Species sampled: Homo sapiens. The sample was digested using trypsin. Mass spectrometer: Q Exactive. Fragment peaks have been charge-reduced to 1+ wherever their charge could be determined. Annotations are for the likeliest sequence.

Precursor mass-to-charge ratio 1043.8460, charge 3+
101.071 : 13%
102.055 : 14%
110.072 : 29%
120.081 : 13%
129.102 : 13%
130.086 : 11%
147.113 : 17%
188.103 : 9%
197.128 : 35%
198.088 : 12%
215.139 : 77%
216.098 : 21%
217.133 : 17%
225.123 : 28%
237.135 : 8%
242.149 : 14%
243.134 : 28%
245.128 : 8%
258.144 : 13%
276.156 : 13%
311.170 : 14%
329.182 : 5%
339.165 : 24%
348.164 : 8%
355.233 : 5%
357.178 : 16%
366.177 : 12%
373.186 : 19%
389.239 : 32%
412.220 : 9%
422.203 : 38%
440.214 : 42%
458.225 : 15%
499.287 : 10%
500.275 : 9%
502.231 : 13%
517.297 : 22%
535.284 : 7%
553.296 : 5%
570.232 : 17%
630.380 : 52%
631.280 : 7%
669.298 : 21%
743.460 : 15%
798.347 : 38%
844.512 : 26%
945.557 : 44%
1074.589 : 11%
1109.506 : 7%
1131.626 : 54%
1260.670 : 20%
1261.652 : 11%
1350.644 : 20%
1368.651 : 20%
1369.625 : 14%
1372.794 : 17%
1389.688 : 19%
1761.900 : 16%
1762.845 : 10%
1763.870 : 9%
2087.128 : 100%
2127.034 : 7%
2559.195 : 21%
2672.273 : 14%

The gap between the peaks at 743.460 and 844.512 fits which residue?
A residue mass of 101.048, that of threonine (T), matches the observed gap of 101.052.

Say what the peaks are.
147.11 is y_1; 276.16 is y_2; 389.24 is y_3; 517.30 is y_4; 630.38 is y_5; 743.46 is y_6; 844.51 is y_7; 945.56 is y_8; 1074.59 is y_9; 1131.63 is y_10; 1260.67 is y_11; 1389.69 is y_12; 1761.90 is y_15; 2127.03 is y_18; 2559.20 is y_22; 2672.27 is y_23; 243.13 is b_2; 357.18 is b_3; 458.23 is b_4; 1368.65 is b_12; 129.10 is y_1-H2O; 130.09 is y_1-NH3; 258.14 is y_2-H2O; 499.29 is y_4-H2O; 500.28 is y_4-NH3; 225.12 is b_2-H2O; 339.17 is b_3-H2O; 440.21 is b_4-H2O; 553.30 is b_5-H2O; 1350.64 is b_12-H2O; 102.06 is a_1; 215.14 is a_2; 329.18 is a_3; 188.10 is internal NT-CO; 198.09 is internal NT-H2O; 216.10 is internal NT; 217.13 is internal PF-CO; 237.14 is internal HV; 242.15 is internal LQ; 245.13 is internal PF; 348.16 is internal HVE-H2O; 355.23 is internal ILQ; 366.18 is internal HVE; 373.19 is internal PFQ; 502.23 is internal EPFQ; 101.07 is imm(Q); 110.07 is imm(H); 120.08 is imm(F)

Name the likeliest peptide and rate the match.
ELNTLCSELHVEPFQEEGETTILQLEK
P(correct): 99%

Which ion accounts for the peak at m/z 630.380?
Identity of m/z 630.380: y_5 - the last 5 residues (LQLEK), charge 1+.

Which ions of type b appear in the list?
b2, b3, b4 and b12.

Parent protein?
Protein regulator of cytokinesis 1 (PRC1, O43663), residues 75 to 101.

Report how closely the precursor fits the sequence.
Error -2.0 ppm vs. calculated m/z 1043.8481.